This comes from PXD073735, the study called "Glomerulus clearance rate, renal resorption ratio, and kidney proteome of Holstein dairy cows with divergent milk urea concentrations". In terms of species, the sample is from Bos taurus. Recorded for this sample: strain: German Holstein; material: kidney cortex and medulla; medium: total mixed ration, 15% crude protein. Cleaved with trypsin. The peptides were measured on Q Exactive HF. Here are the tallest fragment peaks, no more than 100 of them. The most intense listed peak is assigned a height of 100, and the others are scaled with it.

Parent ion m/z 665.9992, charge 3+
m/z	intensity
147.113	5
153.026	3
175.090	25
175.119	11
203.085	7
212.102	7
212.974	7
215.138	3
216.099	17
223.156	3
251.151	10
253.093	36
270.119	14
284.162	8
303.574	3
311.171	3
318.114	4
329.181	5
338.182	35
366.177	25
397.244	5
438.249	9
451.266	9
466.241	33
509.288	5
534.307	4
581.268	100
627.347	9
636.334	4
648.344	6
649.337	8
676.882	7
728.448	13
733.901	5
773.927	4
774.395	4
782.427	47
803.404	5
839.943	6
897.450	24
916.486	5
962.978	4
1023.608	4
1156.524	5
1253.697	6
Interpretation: AMDDPNVTEHEKVELLR - 99%
Chemical formula: C84H138N24O30S
Calculated monoisotopic mass: 1994.9731 Da
Backbone bonds with an ion: 9 of 16
Protein match: Carnitine O-acetyltransferase (CRAT, Q08DN5)
Residues: 481-497
Species: Bos taurus
Fragment assignments: 175.090 -> a2+, 175.119 -> y1+, 203.085 -> b2+, 311.171 -> internal PNV, 318.114 -> b3+, 627.347 -> y10++, 676.882 -> y11++, 733.901 -> y12++, 773.927 -> y13-NH3++, 782.427 -> y13++, 839.943 -> y14++, 897.450 -> y15++, 962.978 -> y16++, 1023.608 -> y8+, 1253.697 -> y10+